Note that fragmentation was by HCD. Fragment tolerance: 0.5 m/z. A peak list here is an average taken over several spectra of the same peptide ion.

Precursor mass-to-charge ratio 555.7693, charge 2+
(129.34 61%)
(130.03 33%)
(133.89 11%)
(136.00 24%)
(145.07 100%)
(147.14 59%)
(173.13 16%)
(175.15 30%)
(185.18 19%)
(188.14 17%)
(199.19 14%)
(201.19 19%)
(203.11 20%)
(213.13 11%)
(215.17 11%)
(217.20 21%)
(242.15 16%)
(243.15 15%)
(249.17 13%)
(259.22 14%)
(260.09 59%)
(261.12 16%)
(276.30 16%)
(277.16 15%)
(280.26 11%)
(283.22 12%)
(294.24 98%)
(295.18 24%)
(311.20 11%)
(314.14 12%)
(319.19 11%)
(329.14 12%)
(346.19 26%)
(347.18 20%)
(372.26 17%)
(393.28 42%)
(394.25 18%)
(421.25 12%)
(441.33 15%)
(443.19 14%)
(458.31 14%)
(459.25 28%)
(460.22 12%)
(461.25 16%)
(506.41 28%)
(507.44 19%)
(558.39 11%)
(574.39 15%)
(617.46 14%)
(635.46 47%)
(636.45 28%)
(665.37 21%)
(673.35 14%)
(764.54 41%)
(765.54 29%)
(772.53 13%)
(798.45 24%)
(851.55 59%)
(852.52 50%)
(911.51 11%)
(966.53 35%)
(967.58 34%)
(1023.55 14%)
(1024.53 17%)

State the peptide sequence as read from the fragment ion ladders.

The precursor ion (m/z 555.7693, charge 2+) has a neutral mass of 1109.524 Da.

Series: y; read from: C-terminus; start: water plus a proton (19.018):
y1 147.14: +128.12 = K/Q
y2 294.24: +147.10 = F
y3 393.28: +99.04 = V
y4 506.41: +113.13 = L/I
y5 635.46: +129.05 = E
y6 764.54: +129.08 = E
y7 851.55: +87.01 = S
y8 966.53: +114.98 = D
y9 1023.55: +57.02 = G
Taking the last y ion from MH+ leaves 86.98 = S

b ions: N-terminus first, starting mass one proton (1.007):
b2 145.07: +144.06 = a mass that would fit G + S
b3 260.09: +115.02 = D
b4 347.18: +87.09 = S

This spectrum was matched to SGDSEELVFK, which has a computed mass of 1109.524 Da. Caveat: nothing in these steps tells L from I or K from Q.

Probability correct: 99%
Annotated peaks:
147.14	y1
294.24	y2
393.28	y3
506.41	y4
635.46	y5
764.54	y6
851.55	y7
966.53	y8
1023.55	y9
145.07	b2
260.09	b3
347.18	b4
276.30	y2-H2O
617.46	y5-H2O
242.15	b3-H2O
329.14	b4-H2O
458.31	b5-H2O
319.19	a4